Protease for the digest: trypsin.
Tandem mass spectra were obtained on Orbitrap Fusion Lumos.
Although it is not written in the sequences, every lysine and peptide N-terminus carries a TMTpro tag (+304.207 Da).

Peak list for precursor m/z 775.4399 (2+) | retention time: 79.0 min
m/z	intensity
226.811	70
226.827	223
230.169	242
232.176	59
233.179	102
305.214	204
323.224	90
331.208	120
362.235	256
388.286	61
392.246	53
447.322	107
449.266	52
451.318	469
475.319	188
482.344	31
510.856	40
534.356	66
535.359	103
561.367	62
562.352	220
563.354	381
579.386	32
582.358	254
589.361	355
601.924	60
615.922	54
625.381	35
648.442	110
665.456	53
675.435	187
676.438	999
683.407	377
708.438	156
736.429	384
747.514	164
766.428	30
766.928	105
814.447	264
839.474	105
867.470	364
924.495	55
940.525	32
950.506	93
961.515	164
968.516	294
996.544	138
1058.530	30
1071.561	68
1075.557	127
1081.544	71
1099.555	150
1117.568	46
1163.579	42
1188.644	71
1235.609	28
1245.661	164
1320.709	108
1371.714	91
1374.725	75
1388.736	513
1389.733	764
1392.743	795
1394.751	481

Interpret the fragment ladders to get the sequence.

Precursor record: m/z 775.4399 | charge 2+ | neutral mass 1548.865 Da.

From a start of water plus a proton (19.018), the y ions read from the C-terminal end:
y1 451.318: +432.300 = K(+304.21)
y2 582.358: +131.040 = M
y3 683.407: +101.049 = T
y4 814.447: +131.040 = M
y5 961.515: +147.068 = F
y6 1075.557: +114.042 = N
y7 1188.644: +113.087 = L/I
Step from the final y ion to the whole peptide (MH+): 361.23 = G with the terminal +304.21

b series from the N-terminal end, starting value H+ (1.007):
b1 362.235: +361.228 = G with the terminal +304.21
b2 475.319: +113.084 = L/I
b3 589.361: +114.042 = N
b4 736.429: +147.068 = F
b5 867.470: +131.041 = M
b6 968.516: +101.046 = T
b7 1099.555: +131.039 = M
Delta (MH+ - H2O - last b): 432.31 = K(+304.21)

The peptide assignment is GLNFMTMK, for which the calculated mass is 1548.865 Da. These steps cannot tell L from I.

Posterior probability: 99%
Fragment ions:
305.214	cleaved tag
362.235	b1+
447.322	a2+
451.318	y1+
475.319	b2+
561.367	a3+
582.358	y2+
589.361	b3+
683.407	y3+
708.438	a4+
736.429	b4+
766.428	parent-H2O++
766.928	parent-NH3++
814.447	y4+
839.474	a5+
867.470	b5+
940.525	a6+
950.506	b6-H2O+
961.515	y5+
968.516	b6+
1058.530	y6-NH3+
1071.561	a7+
1075.557	y6+
1081.544	b7-H2O+
1099.555	b7+
1188.644	y7+